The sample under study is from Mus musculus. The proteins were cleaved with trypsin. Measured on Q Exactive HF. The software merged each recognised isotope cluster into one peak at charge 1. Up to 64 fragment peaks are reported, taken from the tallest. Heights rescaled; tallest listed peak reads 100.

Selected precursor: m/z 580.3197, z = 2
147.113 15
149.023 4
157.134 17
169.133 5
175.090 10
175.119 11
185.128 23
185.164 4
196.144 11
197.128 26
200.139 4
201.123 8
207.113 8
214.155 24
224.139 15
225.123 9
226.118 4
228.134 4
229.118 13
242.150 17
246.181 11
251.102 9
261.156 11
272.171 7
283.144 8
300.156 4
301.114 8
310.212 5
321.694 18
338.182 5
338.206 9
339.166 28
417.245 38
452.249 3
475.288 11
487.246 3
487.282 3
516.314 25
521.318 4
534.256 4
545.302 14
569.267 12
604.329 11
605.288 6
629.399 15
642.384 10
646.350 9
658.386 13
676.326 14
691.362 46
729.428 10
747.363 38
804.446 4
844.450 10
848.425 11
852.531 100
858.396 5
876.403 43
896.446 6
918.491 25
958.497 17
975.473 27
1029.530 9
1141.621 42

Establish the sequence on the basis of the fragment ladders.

The precursor m/z of 580.3197 at charge 2+ translates to a neutral mass of 1158.625 Da.

y ladder (C-terminus first), start = water + proton (19.018):
y1 147.113: +128.095 = K
y2 246.181: +99.068 = V
y4 475.288: +229.107 = a gap that could be Q + T
y5 604.329: +129.041 = E
y6 691.362: +87.033 = S
y7 804.446: +113.084 = L/I
y8 918.491: +114.045 = N
Spacing between the final y ion and MH+: 241.14 = a gap that could be L/I + Q

Reading, N- to C-terminus: [gap 241.14]NLSE[gap 229.107]VK (unresolved stretches are given as masses). Leu and Ile weigh the same, so both are written L.

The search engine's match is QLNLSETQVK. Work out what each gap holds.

Gap 241.14 -> QL (241.143)
Gap 229.107 -> TQ (229.106)
Its calculated mass is 1158.624 Da, and the precursor gives 1158.625.

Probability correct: 99%
Fragment matches:
147.113 → y1
214.155 → a2
224.139 → b2-18
225.123 → b2-17
242.150 → b2
246.181 → y2
338.182 → b3-18
339.166 → b3-17
452.249 → b4-17
475.288 → y4
604.329 → y5
691.362 → y6
804.446 → y7
896.446 → b8-18
918.491 → y8